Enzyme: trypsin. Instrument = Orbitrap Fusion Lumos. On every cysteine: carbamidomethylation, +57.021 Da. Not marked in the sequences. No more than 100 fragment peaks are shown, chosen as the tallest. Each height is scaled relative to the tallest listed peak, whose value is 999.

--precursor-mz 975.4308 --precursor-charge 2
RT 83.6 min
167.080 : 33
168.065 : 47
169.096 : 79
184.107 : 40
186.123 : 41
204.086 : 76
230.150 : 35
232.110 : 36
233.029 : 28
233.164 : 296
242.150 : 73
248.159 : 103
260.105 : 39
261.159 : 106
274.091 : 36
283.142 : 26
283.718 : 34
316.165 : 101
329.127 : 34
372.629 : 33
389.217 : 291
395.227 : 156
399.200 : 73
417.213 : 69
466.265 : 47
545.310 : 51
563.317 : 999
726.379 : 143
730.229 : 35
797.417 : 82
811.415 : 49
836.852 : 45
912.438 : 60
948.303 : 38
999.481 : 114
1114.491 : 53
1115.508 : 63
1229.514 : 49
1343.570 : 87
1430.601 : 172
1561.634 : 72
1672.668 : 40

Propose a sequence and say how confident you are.
FLQMSNDDSDAYPAFTK [confident]

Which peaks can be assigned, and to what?
248.159 y2; 395.227 y3; 466.265 y4; 563.317 y5; 726.379 y6; 797.417 y7; 912.438 y8; 999.481 y9; 1114.491 y10; 1343.570 y12; 1430.601 y13; 1561.634 y14; 261.159 b2; 389.217 b3; 230.150 y2-H2O; 545.310 y5-H2O; 1672.668 y15-NH3; 233.164 a2; 169.096 internal PA; 232.110 internal QM-CO; 242.150 internal LQ; 260.105 internal QM; 316.165 internal PAF; 417.213 internal PAFT

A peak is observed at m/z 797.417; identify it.
m/z 797.417: y7, the last 7 residues (AYPAFTK), charge 1+.

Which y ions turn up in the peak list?
y2, y3, y4, y5, y6, y7, y8, y9, y10, y12, y13 and y14.

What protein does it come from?
2-oxoglutarate dehydrogenase-like, mitochondrial (OGDHL, Q9ULD0), residues 785 to 801.